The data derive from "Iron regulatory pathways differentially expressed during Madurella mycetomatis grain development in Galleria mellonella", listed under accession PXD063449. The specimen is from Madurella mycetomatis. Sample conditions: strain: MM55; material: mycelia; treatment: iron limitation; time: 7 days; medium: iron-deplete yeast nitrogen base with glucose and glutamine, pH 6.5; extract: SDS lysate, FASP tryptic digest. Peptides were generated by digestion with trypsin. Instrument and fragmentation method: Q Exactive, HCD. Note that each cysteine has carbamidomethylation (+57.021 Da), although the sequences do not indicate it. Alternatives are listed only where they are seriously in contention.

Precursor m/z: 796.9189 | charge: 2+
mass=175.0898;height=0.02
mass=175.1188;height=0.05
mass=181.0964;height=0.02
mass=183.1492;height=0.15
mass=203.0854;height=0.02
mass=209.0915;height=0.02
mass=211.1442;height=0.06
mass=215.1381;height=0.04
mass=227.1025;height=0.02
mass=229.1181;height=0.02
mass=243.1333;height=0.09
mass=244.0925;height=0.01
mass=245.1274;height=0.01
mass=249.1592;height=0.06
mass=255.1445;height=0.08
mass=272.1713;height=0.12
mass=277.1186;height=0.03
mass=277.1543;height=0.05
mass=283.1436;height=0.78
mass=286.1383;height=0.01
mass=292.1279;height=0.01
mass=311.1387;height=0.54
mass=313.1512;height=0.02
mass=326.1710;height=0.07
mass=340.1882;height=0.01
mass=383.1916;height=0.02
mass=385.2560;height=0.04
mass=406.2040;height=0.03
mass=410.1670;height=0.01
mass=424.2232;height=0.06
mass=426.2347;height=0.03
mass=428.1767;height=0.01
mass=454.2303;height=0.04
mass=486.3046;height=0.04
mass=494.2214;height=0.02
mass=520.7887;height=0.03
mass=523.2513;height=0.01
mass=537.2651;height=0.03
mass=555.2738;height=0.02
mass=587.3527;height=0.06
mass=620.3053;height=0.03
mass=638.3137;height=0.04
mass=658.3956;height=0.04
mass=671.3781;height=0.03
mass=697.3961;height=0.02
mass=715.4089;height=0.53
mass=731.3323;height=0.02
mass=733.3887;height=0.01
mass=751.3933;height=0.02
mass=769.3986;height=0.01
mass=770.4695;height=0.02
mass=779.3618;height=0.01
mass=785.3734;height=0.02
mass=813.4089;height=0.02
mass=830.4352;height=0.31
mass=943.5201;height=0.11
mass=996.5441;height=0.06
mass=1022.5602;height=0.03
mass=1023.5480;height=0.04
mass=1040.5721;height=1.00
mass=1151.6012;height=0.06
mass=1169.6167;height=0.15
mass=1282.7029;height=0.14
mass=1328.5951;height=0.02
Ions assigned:
mz,ion
1040.5721,y10+
283.1436,a2+
311.1387,b2+
715.4089,y7+
830.4352,y8+
1169.6167,y11+
183.1492,int. PI-CO
1282.7029,y12+
272.1713,y2+
943.5201,y9+
243.1333,int. LE
255.1445,y2-NH3+
326.1710,int. PID
249.1592,int. YL-CO
424.2232,b3+
587.3527,y5+
211.1442,int. PI
1151.6012,y11-H2O+
277.1543,int. YL
175.1188,y1+
486.3046,y4+
1023.5480,y10-NH3+
454.2303,int. PIDGA
215.1381,int. TL
385.2560,y3+
1022.5602,y10-H2O+
520.7887,y10++
697.3961,y7-H2O+
383.1916,int. PIDG
555.2738,int. PIDGAT
209.0915,int. EP-H2O
229.1181,int. ID
227.1025,int. EP
813.4089,y8-NH3+
286.1383,int. IDG
244.0925,int. DGA
340.1882,int. LEP
Leading candidate: FYLEPIDGATTLPR
ID confidence: secure
Mods: none; Calculated monoisotopic mass: 1591.8246 Da; Precursor mass error: -0.9 ppm; Intensity explained: 89%; Bonds covered: 11 of 13; From protein: nitric oxide dioxygenase (MMYC01_207155, A0A175W1X2); Neutral mass: 1591.823 Da; Cleavage: one end was not made by the enzyme; Residues the ladder does not order: F1-Y2, G8-A9